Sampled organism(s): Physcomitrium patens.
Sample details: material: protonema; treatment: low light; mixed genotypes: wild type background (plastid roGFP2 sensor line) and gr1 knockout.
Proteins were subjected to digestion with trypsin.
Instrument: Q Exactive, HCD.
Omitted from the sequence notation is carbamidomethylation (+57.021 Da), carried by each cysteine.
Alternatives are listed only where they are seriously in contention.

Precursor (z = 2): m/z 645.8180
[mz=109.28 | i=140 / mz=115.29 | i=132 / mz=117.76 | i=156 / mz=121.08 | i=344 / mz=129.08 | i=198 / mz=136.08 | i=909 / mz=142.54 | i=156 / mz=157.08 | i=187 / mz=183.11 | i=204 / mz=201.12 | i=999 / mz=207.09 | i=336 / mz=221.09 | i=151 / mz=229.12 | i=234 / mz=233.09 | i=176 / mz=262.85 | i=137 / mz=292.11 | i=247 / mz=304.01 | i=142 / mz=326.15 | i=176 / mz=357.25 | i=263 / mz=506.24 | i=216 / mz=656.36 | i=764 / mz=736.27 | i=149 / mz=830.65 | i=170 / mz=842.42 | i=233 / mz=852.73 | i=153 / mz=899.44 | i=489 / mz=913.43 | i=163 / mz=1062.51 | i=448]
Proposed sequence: EVYGGEPSDPLK, probability 90%
Formula: C57H87N13O21
Precursor mass error: +5.8 ppm
Bond coverage: 5 of 11
Interpreted peaks:
* 136.08 = Y immonium
* 201.12 = a2
* 221.09 = internal YG
* 229.12 = b2
* 357.25 = y3
* 656.36 = y6
* 842.42 = y8
* 899.44 = y9
* 1062.51 = y10